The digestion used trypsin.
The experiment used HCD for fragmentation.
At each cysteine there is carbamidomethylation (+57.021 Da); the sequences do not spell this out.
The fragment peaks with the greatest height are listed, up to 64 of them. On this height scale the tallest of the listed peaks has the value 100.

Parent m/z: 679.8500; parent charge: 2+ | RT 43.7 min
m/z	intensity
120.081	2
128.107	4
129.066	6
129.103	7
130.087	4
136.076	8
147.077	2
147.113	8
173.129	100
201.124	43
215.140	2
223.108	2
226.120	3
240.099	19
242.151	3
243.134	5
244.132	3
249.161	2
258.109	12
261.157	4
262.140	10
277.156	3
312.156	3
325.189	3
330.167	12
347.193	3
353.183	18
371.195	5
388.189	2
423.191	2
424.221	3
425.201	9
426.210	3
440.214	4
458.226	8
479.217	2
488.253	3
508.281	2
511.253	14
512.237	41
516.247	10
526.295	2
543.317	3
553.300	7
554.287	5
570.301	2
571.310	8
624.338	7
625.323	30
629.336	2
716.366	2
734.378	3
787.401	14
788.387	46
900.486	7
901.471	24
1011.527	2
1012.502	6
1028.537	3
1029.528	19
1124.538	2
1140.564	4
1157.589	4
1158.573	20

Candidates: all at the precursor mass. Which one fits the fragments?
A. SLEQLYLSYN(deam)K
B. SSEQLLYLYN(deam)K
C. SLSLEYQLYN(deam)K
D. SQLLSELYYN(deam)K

A
b and y ions matched: 14 for A, 3 for B, 5 for C and 3 for D.

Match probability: 99%
Peaks accounted for: y1 147.11, y2 262.14, y3 425.20, y4 512.24, y5 625.32, y6 788.39, y7 901.47, y8 1029.53, y9 1158.57, b2 201.12, b3 330.17, b4 458.23, b5 571.31, b6 734.38, y1-H2O 129.10, y1-NH3 130.09, y2-H2O 244.13, y8-H2O 1011.53, y8-NH3 1012.50, y9-H2O 1140.56, b3-H2O 312.16, b4-H2O 440.21, b5-H2O 553.30, b5-NH3 554.29, b6-H2O 716.37, a2 173.13, a5 543.32, int LE-CO 215.14, int EQ-H2O 240.10, int QL 242.15, int LE 243.13, int LY-CO 249.16, int EQ 258.11, int LY 277.16, int LEQ-H2O 353.18, int LEQ 371.20, int LSYN(deam) 479.22, imm Y 136.08